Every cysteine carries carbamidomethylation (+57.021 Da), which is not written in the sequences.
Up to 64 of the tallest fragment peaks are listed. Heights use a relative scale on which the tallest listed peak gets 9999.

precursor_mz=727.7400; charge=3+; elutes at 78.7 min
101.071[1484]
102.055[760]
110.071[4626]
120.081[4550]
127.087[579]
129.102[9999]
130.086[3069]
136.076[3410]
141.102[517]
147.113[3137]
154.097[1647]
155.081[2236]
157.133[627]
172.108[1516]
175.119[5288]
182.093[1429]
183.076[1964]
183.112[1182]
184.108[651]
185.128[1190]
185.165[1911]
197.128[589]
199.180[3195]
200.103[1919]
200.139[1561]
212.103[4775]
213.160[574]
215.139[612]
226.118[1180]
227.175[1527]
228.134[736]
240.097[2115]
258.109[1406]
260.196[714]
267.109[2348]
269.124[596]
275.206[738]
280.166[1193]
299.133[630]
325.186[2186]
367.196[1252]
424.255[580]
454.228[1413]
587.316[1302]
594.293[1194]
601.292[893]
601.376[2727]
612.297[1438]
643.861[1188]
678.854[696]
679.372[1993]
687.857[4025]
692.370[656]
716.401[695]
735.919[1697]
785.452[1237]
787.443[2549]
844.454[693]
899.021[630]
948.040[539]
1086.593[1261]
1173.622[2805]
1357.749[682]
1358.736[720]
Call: QASPN(+0.98)IVIALSGNKADLANKR (75%); or QASPNIVIALSGNKADLANKR picked at isotope +1 (20%)
From protein: Ras-related protein Rab-5A (RAB5A, P20339); Protein's organism: Homo sapiens; Neutral mass: 2180.198 Da
Marked peaks for the first candidate: 175.119 y1 | 1173.622 y11 | 601.376 y5 | 787.443 y7 | 679.372 y13++ | 183.076 b2-NH3 | 200.103 b2 | 735.919 y14++ | 172.108 a2 | 101.071 a1 | 612.297 b6 | 182.093 b2-H2O | 587.316 y11++ | 1086.593 y10 | 785.452 y15++ | 594.293 b6-H2O | 643.861 y12++ | 716.401 y6 | 1357.749 y13 | 269.124 b3-H2O | 948.040 y18++

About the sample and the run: In terms of species, the sample is from Homo sapiens. Proteolytic enzyme: trypsin. The experiment used HCD for fragmentation.